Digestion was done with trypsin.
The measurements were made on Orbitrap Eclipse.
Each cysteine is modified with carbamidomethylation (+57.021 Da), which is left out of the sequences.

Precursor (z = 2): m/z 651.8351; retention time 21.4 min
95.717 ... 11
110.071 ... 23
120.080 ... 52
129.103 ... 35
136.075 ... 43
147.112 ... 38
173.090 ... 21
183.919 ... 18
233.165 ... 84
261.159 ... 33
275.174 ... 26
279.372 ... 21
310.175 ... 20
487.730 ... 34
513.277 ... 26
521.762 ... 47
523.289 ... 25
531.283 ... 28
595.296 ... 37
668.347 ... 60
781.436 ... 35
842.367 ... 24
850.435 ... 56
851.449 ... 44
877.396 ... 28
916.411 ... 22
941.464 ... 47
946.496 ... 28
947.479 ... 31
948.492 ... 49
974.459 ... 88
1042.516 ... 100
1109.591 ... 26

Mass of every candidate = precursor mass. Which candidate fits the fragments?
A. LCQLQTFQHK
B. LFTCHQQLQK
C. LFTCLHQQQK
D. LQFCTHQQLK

Pick C, LFTCLHQQQK. How many b and y ions does each candidate match? 2 for A, 8 for B, 10 for C and 2 for D.

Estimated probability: 0.99
Interpreted peaks:
m/z 110.071: imm. H
m/z 120.080: imm. F
m/z 129.103: y1-H2O
m/z 147.112: y1
m/z 233.165: a2
m/z 261.159: b2
m/z 275.174: y2
m/z 513.277: y4-H2O
m/z 521.762: y8++
m/z 531.283: y4
m/z 595.296: y9++
m/z 668.347: y5
m/z 781.436: y6
m/z 941.464: y7
m/z 1042.516: y8